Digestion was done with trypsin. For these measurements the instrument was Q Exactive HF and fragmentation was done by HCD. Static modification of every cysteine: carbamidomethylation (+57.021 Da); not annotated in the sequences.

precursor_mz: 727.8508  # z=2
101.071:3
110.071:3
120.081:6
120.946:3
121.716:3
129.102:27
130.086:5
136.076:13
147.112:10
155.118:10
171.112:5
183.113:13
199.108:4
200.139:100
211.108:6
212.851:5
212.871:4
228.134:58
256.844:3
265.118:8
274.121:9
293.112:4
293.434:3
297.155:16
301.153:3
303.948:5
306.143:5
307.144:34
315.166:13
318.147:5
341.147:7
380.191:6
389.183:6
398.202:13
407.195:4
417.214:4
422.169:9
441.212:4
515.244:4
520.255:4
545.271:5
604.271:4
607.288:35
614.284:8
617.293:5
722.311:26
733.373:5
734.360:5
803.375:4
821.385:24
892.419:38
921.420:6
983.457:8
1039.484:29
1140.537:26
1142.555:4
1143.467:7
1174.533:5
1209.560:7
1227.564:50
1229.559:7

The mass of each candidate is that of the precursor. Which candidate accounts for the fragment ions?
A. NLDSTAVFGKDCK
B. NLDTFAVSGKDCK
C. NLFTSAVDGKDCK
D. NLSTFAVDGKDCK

D

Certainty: 0.99
What each peak is: 147.11: y1, 307.14: y2, 422.17: y3, 607.29: y5, 722.31: y6, 821.39: y7, 892.42: y8, 1039.48: y9, 520.26: y9(2+), 1140.54: y10, 1227.56: y11, 614.28: y11(2+), 228.13: b2, 315.17: b3, 129.10: y1-H2O, 130.09: y1-NH3, 803.38: y7-H2O, 1209.56: y11-H2O, 211.11: b2-NH3, 297.16: b3-H2O, 398.20: b4-H2O, 545.27: b5-H2O, 617.29: b6-NH3, 200.14: a2, 171.11: int(AV), 407.20: int(STFA), 120.08: immonium F